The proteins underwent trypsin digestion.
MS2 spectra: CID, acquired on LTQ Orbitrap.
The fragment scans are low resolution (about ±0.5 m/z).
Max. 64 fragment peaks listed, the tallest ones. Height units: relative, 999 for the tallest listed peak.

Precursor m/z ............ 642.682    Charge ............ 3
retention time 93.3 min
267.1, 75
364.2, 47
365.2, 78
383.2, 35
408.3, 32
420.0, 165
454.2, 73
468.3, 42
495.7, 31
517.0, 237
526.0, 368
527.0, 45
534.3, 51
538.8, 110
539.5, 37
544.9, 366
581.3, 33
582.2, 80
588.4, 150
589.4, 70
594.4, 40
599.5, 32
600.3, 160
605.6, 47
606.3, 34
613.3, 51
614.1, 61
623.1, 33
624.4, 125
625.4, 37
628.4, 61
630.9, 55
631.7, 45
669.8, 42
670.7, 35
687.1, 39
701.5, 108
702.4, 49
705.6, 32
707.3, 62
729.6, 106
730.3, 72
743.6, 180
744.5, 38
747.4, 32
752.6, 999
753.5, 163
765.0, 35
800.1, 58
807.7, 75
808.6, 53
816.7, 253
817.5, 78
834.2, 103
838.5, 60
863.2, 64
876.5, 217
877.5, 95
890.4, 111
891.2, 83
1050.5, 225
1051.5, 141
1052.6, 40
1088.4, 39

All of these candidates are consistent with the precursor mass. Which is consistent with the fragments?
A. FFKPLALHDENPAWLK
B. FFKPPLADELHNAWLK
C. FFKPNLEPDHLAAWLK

C, i.e. FFKPNLEPDHLAAWLK. Count of matched b and y ions: 9 for A, 9 for B and 18 for C.

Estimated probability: 99%
Fragment ions:
* 588.4 = y5
* 701.5 = y6 +L
* 838.5 = y7 +H
* 420.0 = y7^2
* 1050.5 = y9 +PD
* 526.0 = y9^2
* 752.6 = y13^2
* 816.7 = y14^2 +K
* 747.4 = b6
* 876.5 = b7 +E
* 1088.4 = b9 +PD
* 544.9 = b9^2
* 613.3 = b10^2 +H
* 834.2 = b14^2
* 743.6 = y13-H2O^2
* 267.1 = a2
* 890.4 = b15^2 or y15^2
* 589.4 = y5+i
* 702.4 = y6+i
* 877.5 = b7+i
* 1051.5 = y9+i